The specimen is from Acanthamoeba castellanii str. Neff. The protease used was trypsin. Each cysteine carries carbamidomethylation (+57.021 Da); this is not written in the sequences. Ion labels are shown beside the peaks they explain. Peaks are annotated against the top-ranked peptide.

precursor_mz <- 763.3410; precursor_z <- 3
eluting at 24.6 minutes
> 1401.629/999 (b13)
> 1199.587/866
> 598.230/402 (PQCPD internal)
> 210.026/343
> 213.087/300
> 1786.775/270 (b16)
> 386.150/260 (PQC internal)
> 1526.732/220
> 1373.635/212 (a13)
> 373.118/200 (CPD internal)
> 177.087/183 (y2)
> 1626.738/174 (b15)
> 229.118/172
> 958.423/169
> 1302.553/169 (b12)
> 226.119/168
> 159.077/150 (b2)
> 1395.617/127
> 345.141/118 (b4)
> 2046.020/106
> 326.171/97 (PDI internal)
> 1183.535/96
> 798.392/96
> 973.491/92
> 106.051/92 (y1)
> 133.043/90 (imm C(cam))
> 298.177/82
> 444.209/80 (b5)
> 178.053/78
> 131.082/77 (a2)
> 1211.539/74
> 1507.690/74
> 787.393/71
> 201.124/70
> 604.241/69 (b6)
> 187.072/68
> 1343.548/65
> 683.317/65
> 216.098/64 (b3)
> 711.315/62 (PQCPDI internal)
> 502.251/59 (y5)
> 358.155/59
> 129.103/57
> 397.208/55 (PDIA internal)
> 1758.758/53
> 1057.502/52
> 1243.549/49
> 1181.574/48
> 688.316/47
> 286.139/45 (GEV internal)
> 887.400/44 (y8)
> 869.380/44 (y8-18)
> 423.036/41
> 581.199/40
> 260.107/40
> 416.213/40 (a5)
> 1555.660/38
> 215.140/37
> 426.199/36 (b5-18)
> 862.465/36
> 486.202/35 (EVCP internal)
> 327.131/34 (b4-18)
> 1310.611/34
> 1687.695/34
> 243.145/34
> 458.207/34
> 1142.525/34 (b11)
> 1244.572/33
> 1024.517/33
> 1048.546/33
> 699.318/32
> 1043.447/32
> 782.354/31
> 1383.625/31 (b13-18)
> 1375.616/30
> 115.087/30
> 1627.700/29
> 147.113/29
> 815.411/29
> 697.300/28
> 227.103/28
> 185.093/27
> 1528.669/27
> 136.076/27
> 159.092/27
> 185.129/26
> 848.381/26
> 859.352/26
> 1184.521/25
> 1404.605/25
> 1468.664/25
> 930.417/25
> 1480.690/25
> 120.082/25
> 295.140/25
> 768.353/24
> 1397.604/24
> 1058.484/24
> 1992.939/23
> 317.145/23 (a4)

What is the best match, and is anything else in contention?
SAGEVCPADRVCVPQCPDIAS - 99%